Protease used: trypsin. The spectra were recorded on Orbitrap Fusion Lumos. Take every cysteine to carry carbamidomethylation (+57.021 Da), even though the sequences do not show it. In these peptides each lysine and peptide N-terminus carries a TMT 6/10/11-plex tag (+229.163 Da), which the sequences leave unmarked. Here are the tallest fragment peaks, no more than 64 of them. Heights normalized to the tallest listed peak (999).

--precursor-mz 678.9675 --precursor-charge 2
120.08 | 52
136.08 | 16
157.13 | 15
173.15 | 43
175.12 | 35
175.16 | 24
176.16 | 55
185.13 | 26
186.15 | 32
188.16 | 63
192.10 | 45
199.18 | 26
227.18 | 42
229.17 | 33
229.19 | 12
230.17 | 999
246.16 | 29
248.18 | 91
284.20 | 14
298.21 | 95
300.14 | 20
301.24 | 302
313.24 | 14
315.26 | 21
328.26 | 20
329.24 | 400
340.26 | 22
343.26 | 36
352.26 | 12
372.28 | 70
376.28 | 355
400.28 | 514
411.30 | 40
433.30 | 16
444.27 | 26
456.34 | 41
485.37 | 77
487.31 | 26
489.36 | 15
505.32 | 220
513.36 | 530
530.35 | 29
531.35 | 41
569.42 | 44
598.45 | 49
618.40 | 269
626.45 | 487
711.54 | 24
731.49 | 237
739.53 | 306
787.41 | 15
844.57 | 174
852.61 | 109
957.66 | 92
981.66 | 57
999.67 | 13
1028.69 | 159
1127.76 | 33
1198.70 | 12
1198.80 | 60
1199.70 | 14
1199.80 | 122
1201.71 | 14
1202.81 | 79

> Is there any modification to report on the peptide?
No, there is none to report.

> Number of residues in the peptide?
Residue count: 8.

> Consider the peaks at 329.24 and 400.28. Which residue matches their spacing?
The gap equals 71.04 and corresponds to alanine (A), which has a residue mass of 71.04.

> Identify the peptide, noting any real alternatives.
VALLLLEK
Conf.: high

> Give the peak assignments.
157.13 (int(AL-CO)); 185.13 (int(AL)); 199.18 (int(LL-CO)); 227.18 (int(LL)); 230.17 (tag ion); 298.21 (int(ALL)); 301.24 (a1); 329.24 (b1); 340.26 (int(LLL)); 372.28 (a2); 376.28 (y1); 400.28 (b2); 411.30 (int(ALLL)); 485.37 (a3); 487.31 (y2-H2O); 505.32 (y2); 513.36 (b3); 598.45 (a4); 618.40 (y3); 626.45 (b4); 711.54 (a5); 731.49 (y4); 739.53 (b5); 844.57 (y5); 852.61 (b6); 957.66 (y6); 981.66 (b7); 1028.69 (y7)